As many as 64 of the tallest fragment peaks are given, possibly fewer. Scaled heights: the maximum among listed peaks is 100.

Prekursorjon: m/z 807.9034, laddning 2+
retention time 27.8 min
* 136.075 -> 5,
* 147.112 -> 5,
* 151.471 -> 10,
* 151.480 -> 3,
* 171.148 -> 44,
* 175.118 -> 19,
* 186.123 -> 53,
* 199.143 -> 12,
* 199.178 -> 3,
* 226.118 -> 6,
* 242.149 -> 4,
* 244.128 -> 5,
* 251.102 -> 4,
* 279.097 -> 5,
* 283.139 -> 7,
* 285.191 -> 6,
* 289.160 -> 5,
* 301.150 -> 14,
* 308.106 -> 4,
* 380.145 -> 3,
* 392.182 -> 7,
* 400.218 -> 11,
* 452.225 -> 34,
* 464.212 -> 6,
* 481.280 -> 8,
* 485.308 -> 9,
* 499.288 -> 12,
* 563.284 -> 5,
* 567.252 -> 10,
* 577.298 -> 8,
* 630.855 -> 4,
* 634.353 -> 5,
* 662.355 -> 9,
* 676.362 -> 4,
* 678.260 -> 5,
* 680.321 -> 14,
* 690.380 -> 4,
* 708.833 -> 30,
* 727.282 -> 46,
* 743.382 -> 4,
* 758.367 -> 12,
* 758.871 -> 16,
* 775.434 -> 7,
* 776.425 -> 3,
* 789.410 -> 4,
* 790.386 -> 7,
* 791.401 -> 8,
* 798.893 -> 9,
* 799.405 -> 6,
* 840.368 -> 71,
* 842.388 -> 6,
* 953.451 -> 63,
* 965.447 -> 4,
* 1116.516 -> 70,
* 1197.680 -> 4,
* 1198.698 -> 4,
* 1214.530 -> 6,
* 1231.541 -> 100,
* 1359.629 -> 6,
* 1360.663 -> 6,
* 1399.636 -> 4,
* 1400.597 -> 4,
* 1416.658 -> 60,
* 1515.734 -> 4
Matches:
* VVGKDYLLC(cam)DYNR | 0.99
Calculated mass: 1613.7872 Da | Protein: F-actin-capping protein subunit beta (CAPZB, P47756) | Organism: Homo sapiens | Stretches of unproven order: none
Ion assignments: Y immonium = 136.075 | a_2+ = 171.148 | y_1+ = 175.118 | int GK = 186.123 | b_2+ = 199.143 | int KD = 244.128 | int DY-CO = 251.102 | int DY = 279.097 | int VGK = 285.191 | y_2+ = 289.160 | int GKD = 301.150 | int DYL = 392.182 | int VGKD = 400.218 | y_3+ = 452.225 | int GKDY = 464.212 | b_5-H2O+ = 481.280 | b_5+ = 499.288 | y_4+ = 567.252 | a_6+ = 634.353 | b_6+ = 662.355 | y_10++ = 680.321 | y_11++ = 708.833 | y_5+ = 727.282 | y_12++ = 758.367 | y_12++ isotope = 758.871 | b_7+ = 775.434 | precursor-H2O++ = 798.893 | y_6+ = 840.368 | y_7+ = 953.451 | y_8+ = 1116.516 | y_9+ = 1231.541 | y_10+ = 1359.629 | y_11-NH3+ = 1399.636 | y_11+ = 1416.658 | y_12+ = 1515.734

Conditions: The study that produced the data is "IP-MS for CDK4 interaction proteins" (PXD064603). Sampled organism(s): Homo sapiens. Recorded for this sample: strain: HEK-293T; material: cells; genotype: Flag empty vector; treatment: anti-Flag immunoprecipitation; time: 48 h after transfection; extract: Flag M2-agarose pull-down, SDS-PAGE. The digesting enzyme was trypsin. Recorded with HCD fragmentation (instrument: Orbitrap Fusion Lumos).